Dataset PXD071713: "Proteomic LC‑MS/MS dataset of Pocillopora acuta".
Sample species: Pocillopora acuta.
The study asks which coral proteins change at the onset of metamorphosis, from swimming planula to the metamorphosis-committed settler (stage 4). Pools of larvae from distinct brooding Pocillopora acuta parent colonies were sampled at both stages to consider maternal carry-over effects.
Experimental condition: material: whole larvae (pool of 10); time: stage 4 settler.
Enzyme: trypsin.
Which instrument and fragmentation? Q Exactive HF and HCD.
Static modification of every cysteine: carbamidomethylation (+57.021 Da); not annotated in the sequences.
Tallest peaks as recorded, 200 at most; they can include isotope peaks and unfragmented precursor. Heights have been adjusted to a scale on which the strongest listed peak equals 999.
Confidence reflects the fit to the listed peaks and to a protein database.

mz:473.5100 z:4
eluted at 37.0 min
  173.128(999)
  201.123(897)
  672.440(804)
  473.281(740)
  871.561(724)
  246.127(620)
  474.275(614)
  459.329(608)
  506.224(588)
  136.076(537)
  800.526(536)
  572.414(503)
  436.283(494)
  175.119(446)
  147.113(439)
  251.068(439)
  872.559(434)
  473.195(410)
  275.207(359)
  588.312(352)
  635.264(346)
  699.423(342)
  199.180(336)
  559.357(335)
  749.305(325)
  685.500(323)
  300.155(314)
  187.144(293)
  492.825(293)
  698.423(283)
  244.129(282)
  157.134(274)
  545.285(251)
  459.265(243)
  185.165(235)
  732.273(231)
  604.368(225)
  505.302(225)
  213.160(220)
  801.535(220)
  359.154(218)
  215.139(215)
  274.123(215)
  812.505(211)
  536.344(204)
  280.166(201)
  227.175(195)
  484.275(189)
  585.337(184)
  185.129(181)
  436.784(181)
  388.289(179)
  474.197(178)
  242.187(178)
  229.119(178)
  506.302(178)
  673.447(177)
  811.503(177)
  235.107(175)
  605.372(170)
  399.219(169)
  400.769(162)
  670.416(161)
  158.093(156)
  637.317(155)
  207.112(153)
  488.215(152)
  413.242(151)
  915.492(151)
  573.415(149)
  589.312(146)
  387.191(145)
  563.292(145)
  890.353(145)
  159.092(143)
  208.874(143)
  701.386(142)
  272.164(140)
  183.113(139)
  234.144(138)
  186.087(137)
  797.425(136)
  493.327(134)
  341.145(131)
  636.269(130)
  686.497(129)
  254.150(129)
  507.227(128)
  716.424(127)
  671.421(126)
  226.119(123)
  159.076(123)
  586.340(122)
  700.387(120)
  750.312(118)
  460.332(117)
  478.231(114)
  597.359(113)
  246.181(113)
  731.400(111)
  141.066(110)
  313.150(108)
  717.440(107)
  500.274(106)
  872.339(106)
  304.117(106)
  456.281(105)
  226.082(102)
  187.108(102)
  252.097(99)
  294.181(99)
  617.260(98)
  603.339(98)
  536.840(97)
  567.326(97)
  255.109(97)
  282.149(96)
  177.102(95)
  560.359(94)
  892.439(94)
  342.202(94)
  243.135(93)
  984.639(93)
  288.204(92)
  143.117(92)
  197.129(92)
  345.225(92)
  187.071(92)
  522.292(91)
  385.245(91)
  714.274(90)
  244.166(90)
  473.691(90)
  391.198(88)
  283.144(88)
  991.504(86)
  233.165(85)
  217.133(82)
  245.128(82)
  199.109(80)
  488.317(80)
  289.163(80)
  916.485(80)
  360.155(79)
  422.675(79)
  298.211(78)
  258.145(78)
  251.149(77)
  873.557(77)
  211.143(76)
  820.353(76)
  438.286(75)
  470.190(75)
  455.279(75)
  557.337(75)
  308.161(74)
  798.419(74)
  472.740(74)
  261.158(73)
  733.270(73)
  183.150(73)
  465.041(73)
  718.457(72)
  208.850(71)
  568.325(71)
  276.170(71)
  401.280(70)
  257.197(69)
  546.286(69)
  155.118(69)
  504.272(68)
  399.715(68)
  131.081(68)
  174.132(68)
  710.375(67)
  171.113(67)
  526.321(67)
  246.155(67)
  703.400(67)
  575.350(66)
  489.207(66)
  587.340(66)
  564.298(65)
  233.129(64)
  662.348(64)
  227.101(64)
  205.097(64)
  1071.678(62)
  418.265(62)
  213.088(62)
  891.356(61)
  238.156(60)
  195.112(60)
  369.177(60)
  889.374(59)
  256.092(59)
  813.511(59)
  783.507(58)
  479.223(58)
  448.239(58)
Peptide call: KDDFENASLADILALKK
Confidence: 99%
Next best: nothing close
Modifications: none | Mass error: +0.6 ppm | Intensity explained: 32% | Bonds covered: 16 of 16 | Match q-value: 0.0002 | Source protein: Alpha-actinin (PMEA_00022629, A0AAU9XEW0) | Position in protein: 416-432 | Precursor neutral mass: 1890.011 Da
Peak identities: y(8) = 871.56 | y(4) = 459.33 | b(4) = 506.22 | y(7) = 800.53 | y(5) = 572.41 | y(8)++ = 436.28 | y(1) = 147.11 | y(8) M+1 = 872.56 | y(2) = 275.21 | y(16)+++ = 588.31 | b(5) = 635.26 | b(6) = 749.31 | y(6) = 685.50 | internal-LAD = 300.16 | y(9)++ = 492.83 | b(2) = 244.13 | b(6)-NH3 = 732.27 | y(7) M+1 = 801.54 | b(3) = 359.15 | y(10)++ = 536.34 | y(8)++ M+1 = 436.78 | y(3) = 388.29 | y(7)++ = 400.77 | b(4)-H2O = 488.22 | internal-LADI = 413.24 | y(5) M+1 = 573.42 | b(8)-NH3 = 890.35 | y(9)++ M+1 = 493.33 | b(3)-H2O = 341.15 | b(5) M+1 = 636.27 | y(6) M+1 = 686.50 | b(4) M+1 = 507.23 | b(2)-H2O = 226.12 | b(6) M+1 = 750.31 | y(4) M+1 = 460.33 | a(4) = 478.23 | b(5)-H2O = 617.26 | internal-DIL = 342.20 | y(9) = 984.64 | b(3) M+1 = 360.16 | internal-ILA = 298.21 | y(8) M+2 = 873.56 | b(7) = 820.35 | b(6)-NH3 M+1 = 733.27 | y(2)-H2O = 257.20 | b(2)-NH3 = 227.10 | y(10) = 1071.68 | b(8)-NH3 M+1 = 891.36 | b(8)-H2O = 889.37 | y(7)-NH3 = 783.51